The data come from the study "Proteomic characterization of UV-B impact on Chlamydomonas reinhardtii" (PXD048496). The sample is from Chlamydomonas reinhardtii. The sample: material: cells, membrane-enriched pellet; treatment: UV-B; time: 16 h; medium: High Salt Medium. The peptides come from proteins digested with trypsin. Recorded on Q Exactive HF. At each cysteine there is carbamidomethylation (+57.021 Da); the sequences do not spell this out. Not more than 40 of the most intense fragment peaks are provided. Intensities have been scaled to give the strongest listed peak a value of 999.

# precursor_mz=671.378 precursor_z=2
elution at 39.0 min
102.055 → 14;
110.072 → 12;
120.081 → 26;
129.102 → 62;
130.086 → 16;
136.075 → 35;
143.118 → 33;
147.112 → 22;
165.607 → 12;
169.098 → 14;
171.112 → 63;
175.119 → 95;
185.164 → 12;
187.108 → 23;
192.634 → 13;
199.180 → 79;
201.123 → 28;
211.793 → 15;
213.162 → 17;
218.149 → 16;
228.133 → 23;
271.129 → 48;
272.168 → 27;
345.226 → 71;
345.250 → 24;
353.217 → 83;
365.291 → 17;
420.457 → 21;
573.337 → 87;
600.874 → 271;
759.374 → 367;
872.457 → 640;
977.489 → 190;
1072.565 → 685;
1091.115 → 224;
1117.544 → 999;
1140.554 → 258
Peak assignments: 1072.57 is y10, 872.46 is y8, 759.37 is y7, 175.12 is y1, 345.23 is y3, 171.11 is b2, 143.12 is a2, 201.12 is internal SL, 187.11 is internal VS, 228.13 is internal LN, 169.10 is internal VS-H2O
Top hit: AVVSLLNANDAVR (very strong, 99%)
Modified residues: none
Molecular formula: C57H100N18O19
Calculated monoisotopic mass: 1340.7412 Da
Bond coverage: 6 of 12
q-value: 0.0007
Organism: Chlamydomonas reinhardtii
Order not shown by the fragments: A1-V2, S4-L5, N7-D10, A11-V12